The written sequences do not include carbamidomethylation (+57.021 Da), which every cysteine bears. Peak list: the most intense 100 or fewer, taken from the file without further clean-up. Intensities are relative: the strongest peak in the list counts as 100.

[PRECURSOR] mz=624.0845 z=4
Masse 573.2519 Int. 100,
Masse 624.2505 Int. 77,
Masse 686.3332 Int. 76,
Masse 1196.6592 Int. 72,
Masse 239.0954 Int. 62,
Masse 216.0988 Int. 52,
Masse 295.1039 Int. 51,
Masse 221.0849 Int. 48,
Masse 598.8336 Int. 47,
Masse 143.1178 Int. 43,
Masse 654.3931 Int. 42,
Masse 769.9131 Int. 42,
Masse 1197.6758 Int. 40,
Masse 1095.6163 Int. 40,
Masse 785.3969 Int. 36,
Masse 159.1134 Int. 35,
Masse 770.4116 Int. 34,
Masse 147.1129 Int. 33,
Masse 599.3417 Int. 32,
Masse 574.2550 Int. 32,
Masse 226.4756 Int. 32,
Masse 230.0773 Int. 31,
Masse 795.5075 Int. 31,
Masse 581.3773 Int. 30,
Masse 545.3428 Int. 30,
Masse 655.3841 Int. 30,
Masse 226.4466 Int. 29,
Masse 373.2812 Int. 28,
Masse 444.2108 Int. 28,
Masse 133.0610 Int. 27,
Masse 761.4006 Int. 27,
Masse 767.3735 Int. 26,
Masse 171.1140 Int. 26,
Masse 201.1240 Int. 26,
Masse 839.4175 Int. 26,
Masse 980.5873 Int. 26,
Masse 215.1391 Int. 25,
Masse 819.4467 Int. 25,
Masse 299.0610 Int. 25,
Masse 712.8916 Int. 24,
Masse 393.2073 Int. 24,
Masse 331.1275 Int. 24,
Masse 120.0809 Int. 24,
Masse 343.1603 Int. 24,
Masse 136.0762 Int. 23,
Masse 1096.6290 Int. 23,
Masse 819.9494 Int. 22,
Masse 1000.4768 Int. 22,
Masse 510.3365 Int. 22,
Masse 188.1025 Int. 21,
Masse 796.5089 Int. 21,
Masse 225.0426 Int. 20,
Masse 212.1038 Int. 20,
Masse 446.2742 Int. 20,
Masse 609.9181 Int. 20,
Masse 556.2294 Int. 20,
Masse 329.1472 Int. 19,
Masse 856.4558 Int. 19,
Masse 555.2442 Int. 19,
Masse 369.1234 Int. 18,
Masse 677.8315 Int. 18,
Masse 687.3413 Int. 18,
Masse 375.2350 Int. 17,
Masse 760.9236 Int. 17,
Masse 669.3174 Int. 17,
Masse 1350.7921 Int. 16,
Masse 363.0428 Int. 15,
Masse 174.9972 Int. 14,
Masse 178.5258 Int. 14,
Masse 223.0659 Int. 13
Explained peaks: y1+ +K 147.1129 | y3+ +LL 373.2812 | y4+ +H 510.3365 | y5+ +A 581.3773 | y7+ +TL 795.5075 | y9+ +NA 980.5873 | y10+ +D 1095.6163 | y11+ +T 1196.6592 | y11++ 598.8336 | y12++ +L 655.3841 | y13++ +D 712.8916 | y14++ +N 769.9131 | y15++ +V 819.4467 | b2+ +NT 216.0988 | b3+ +D 331.1275 | b4+ +I 444.2108 | b5+ +E 573.2519 | b6+ +I 686.3332 | b7+ +V 785.3969 | b8+ +A 856.4558 | y14-NH3++ 761.4006 | b5-H2O+ 555.2442 | b5-NH3+ 556.2294 | b6-NH3+ 669.3174 | b8-NH3+ 839.4175 | a2+ 188.1025 | int. VA-CO 143.1178 | int. VA 171.1140 | int. LT 215.1391 | int. ND 230.0773 | int. VND 329.1472 | int. NDL 343.1603 | b5+ iso1 574.2550 | b6+ iso1 687.3413 | y14++ iso1 770.4116 | y7+ iso1 796.5089 | y15++ iso1 819.9494 | y10+ iso1 1096.6290
Best candidate: NTDIEIVAVNDLTDNATLAHLLK - 99%
Mods: none
Elemental formula: C108H181N29O38
Theoretical neutral mass: 2492.3122 Da
Mass error: -1.3 ppm
Intensity explained: 58%
Backbone bonds with an ion: 18 of 22
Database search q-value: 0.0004
Residues the ladder does not order: N1-T2, N15-A16, T17-L18

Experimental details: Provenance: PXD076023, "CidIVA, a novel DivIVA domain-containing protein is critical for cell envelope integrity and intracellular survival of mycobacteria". Sample conditions: organism: Mycobacterium smegmatis; material: cell lysate immunoprecipitate; treatment: anti-FLAG pull-down; time: 12 h growth. The protease used was trypsin. MS instrument: orbitrap | fragmentation: HCD.